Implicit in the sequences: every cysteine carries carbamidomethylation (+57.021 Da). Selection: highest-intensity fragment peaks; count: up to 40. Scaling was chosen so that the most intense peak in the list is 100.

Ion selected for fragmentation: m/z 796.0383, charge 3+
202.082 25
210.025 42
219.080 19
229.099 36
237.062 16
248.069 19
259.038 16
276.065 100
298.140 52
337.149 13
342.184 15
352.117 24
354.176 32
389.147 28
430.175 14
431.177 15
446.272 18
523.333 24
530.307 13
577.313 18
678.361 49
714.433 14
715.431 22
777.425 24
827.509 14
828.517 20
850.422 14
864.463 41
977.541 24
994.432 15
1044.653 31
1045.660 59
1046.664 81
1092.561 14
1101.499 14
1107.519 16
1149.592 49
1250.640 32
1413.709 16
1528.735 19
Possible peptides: {"DCLANNGLDYTGDLSVTMNGKK": 0.99}
Modified residues: only the fixed ones
Formula: C98H160N28O37S2
Calculated monoisotopic mass: 2385.0941 Da
Precursor mass error: -0.4 ppm
Intensity explained: 41%
Bond coverage: 13 of 21
Protein: Prothrombin (LOC106561958, A0A1S3KUC3)
Residues: 214-235
Species: Salmo salar
Neutral mass: 2385.093 Da
Order not shown by the fragments: D1-C2, A4-L8, N19-K22
Interpreted peaks: 276.065 is b(2), 678.361 is y(6), 1149.592 is y(11), 864.463 is y(8), 1250.640 is y(12), 389.147 is b(3), 977.541 is y(9), 777.425 is y(7), 1528.735 is y(14), 248.069 is a(2), 577.313 is y(5), 446.272 is y(4), 1413.709 is y(13), 1092.561 is y(10)

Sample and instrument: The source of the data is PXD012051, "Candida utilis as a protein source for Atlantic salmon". Derived from Salmo salar. Digestion was done with trypsin. The instrument used was Q Exactive.